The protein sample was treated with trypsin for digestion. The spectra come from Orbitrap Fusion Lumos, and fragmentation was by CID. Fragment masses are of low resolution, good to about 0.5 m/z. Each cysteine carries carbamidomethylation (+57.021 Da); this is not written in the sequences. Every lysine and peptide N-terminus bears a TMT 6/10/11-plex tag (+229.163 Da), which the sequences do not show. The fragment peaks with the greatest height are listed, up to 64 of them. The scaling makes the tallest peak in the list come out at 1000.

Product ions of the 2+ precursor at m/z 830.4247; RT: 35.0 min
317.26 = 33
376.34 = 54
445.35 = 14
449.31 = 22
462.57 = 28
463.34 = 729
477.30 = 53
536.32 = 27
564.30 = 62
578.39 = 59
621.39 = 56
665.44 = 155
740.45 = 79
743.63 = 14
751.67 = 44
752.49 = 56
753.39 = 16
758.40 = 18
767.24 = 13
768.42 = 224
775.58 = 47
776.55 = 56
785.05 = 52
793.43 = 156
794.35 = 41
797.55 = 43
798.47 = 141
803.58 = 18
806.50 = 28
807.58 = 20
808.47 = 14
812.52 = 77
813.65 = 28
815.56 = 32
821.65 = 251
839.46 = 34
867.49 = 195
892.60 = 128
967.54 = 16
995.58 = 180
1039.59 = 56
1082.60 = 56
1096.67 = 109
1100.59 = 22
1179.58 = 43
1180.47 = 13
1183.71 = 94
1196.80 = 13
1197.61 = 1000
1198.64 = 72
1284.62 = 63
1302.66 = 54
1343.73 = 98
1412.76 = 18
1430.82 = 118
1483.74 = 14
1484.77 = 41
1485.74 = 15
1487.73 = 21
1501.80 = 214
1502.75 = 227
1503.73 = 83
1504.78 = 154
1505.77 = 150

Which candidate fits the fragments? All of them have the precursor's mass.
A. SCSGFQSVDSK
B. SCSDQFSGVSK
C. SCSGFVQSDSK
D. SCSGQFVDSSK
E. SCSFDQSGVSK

SCSGFVQSDSK, candidate C. The b and y ions that match come to 16 for A, 11 for B, 20 for C, 14 for D and 10 for E.

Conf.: 0.99
Assigned peaks: 376.34 y1; 463.34 y2; 578.39 y3; 665.44 y4; 793.43 y5; 892.60 y6; 1039.59 y7; 1096.67 y8; 1183.71 y9; 1343.73 y10; 317.26 b1; 477.30 b2; 564.30 b3; 621.39 b4; 768.42 b5; 867.49 b6; 995.58 b7; 1082.60 b8; 1197.61 b9; 1284.62 b10; 445.35 y2-H2O; 775.58 y5-H2O; 776.55 y5-NH3; 1179.58 b9-H2O; 449.31 a2; 536.32 a3; 740.45 a5; 839.46 a6; 821.65 prec-H2O^2+; 794.35 y5 isotope; 1180.47 b9-H2O isotope; 1198.64 b9 isotope